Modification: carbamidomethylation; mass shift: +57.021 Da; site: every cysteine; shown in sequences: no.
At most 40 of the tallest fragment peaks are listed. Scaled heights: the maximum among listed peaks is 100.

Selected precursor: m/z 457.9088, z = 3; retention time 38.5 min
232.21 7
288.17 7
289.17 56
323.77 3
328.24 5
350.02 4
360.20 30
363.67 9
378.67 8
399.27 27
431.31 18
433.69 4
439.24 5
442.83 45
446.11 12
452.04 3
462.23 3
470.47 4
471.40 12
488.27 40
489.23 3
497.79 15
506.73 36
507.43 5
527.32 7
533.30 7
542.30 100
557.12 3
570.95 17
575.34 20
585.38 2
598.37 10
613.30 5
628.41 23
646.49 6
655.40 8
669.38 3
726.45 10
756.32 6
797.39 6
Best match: KAAGGAAAGAASGAAGGR, probability 99%
Calculated monoisotopic mass: 1370.7015 Da
Cleavages seen: 10 of 17
Source protein: Spider silk-constituting element SpiCE-NMi1 (SpiCE-NMi1, A0A8X6WI55)
Taxon: Trichonephila clavipes
Neutral mass: 1370.705 Da
Stretches of unproven order: K1-A7, G17-R18
Assigned peaks: 232.21 y2, 288.17 y7²⁺, 289.17 y3, 323.77 y8²⁺, 360.20 y4, 363.67 b10²⁺, 399.27 b11²⁺, 431.31 y5, 439.24 b6-NH3, 442.83 b12²⁺, 462.23 b13-H2O²⁺, 471.40 b13²⁺, 488.27 y6, 489.23 y6 13C, 497.79 b14-H2O²⁺, 506.73 b14²⁺, 527.32 b7, 533.30 b15-H2O²⁺, 542.30 b15²⁺, 570.95 b16²⁺, 575.34 y7, 598.37 b8, 628.41 y8-H2O, 646.49 y8, 655.40 b9, 726.45 b10, 797.39 b11

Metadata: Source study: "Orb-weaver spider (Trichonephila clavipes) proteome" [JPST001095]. Source species: Trichonephila clavipes. Sample details: material: dragline silk. Digestion of the proteins employed trypsin. The mass spectrometer was LTQ Orbitrap. Fragment masses are of low resolution, good to about 0.5 m/z.